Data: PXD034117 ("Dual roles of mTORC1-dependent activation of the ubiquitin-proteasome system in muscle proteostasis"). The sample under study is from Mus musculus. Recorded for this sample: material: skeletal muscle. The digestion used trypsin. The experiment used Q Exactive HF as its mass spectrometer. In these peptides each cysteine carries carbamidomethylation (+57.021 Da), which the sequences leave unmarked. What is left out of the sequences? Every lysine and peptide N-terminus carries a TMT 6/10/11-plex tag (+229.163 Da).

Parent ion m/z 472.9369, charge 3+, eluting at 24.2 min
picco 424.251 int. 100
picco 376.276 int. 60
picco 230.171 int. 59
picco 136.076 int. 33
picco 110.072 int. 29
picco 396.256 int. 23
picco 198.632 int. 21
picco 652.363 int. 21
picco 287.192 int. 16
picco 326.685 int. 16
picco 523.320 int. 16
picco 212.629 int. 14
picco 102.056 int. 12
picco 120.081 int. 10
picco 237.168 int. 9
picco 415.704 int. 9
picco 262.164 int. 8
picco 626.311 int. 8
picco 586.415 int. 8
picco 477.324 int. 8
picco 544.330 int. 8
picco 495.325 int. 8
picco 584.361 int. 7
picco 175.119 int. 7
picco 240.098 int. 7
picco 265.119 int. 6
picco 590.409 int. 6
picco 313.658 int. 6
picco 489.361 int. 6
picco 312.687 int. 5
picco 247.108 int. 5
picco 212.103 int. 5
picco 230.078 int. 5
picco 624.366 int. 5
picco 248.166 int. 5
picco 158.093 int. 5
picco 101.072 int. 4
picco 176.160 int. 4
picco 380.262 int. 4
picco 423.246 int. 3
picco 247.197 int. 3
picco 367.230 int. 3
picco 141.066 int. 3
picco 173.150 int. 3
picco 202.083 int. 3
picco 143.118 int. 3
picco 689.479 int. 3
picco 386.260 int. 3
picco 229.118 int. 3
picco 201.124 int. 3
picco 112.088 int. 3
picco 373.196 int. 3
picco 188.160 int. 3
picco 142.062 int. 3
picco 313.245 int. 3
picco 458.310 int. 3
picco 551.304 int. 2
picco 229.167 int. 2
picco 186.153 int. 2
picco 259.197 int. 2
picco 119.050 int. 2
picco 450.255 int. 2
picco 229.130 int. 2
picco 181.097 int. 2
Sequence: GHVEYEPK, 95%
Modifications: only the fixed ones | Monoisotopic mass: 1415.7815 Da | Matched intensity: 68% | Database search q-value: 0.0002 | Source protein: Glutathione hydrolase 5 proenzyme (Ggt5, Q9Z2A9) | Position in protein: 513-520 | Precursor neutral mass: 1415.789 Da
Peak assignments:
picco 424.251 int. 100 [b2]
picco 376.276 int. 60 [y1]
picco 230.171 int. 59 [tag ion]
picco 136.076 int. 33 [imm Y]
picco 110.072 int. 29 [imm H]
picco 396.256 int. 23 [a2]
picco 198.632 int. 21 [?]
picco 652.363 int. 21 [b4]
picco 287.192 int. 16 [b1]
picco 326.685 int. 16 [b4^2]
picco 523.320 int. 16 [b3]
picco 212.629 int. 14 [b2^2]
picco 102.056 int. 12 [imm E]
picco 120.081 int. 10 [?]
picco 237.168 int. 9 [y2^2]
picco 415.704 int. 9 [?]
picco 262.164 int. 8 [b3^2]
picco 626.311 int. 8 [?]
picco 586.415 int. 8 [?]
picco 477.324 int. 8 [?]
picco 544.330 int. 8 [?]
picco 495.325 int. 8 [a3]
picco 584.361 int. 7 [y3-18]
picco 175.119 int. 7 [?]
picco 240.098 int. 7 [?]
picco 265.119 int. 6 [?]
picco 590.409 int. 6 [?]
picco 313.658 int. 6 [?]
picco 489.361 int. 6 [?]
picco 312.687 int. 5 [?]
picco 247.108 int. 5 [?]
picco 212.103 int. 5 [?]
picco 230.078 int. 5 [?]
picco 624.366 int. 5 [a4]
picco 248.166 int. 5 [?]
picco 158.093 int. 5 [?]
picco 101.072 int. 4 [?]
picco 176.160 int. 4 [?]
picco 380.262 int. 4 [?]
picco 423.246 int. 3 [?]
picco 247.197 int. 3 [?]
picco 367.230 int. 3 [?]
picco 141.066 int. 3 [?]
picco 173.150 int. 3 [?]
picco 202.083 int. 3 [?]
picco 143.118 int. 3 [?]
picco 689.479 int. 3 [?]
picco 386.260 int. 3 [?]
picco 229.118 int. 3 [internal VE]
picco 201.124 int. 3 [internal VE-28]
picco 112.088 int. 3 [?]
picco 373.196 int. 3 [?]
picco 188.160 int. 3 [?]
picco 142.062 int. 3 [?]
picco 313.245 int. 3 [?]
picco 458.310 int. 3 [?]
picco 551.304 int. 2 [?]
picco 229.167 int. 2 [?]
picco 186.153 int. 2 [?]
picco 259.197 int. 2 [a1]
picco 119.050 int. 2 [?]
picco 450.255 int. 2 [?]
picco 229.130 int. 2 [?]
picco 181.097 int. 2 [?]